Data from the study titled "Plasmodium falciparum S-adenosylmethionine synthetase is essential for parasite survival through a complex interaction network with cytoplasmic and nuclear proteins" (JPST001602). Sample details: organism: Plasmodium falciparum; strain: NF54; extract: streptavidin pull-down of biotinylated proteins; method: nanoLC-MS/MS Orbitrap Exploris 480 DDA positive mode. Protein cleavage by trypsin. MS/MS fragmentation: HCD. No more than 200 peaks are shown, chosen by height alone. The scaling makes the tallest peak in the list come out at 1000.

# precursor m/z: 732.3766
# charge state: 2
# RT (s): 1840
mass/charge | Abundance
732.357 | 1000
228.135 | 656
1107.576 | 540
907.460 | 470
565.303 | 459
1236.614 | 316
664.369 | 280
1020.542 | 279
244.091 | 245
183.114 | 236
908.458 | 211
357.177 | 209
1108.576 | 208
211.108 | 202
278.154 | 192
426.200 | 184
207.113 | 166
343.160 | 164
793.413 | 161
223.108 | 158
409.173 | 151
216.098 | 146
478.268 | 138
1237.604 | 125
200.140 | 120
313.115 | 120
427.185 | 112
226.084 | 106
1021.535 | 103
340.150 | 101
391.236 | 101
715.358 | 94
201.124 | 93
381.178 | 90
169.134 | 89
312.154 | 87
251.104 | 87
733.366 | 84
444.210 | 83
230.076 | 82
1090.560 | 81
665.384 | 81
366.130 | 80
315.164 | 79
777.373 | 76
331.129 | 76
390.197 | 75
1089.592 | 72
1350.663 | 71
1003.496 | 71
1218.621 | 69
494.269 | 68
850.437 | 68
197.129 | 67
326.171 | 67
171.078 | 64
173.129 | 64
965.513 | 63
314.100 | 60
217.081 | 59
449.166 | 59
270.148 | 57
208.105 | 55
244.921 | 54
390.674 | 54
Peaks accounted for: 173.129 (internal SL-CO), 183.114 (internal SL-H2O), 200.140 (a2), 201.124 (internal SL), 211.108 (b2-NH3), 217.081 (internal ES), 228.135 (b2), 278.154 (y2), 315.164 (internal SLN), 340.150 (b3-NH3), 343.160 (internal NEV), 357.177 (b3), 391.236 (y3), 426.200 (b4-H2O), 427.185 (b4-NH3), 444.210 (b4), 478.268 (y4), 565.303 (y5), 664.369 (y6), 793.413 (y7), 907.460 (y8), 908.458 (y8 isotope), 1020.542 (y9), 1107.576 (y10), 1108.576 (y10 isotope), 1236.614 (y11), 1350.663 (y12)
Candidate sequences:
#1 LNESLNEVSSIMK, probability 99%
Mods: none
Elemental formula: C61H106N16O23S
Monoisotopic mass: 1462.7337 Da
Mass error: +3.3 ppm
Intensity explained: 57%
Bonds covered: 11 of 12
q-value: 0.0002
Precursor neutral mass: 1462.739 Da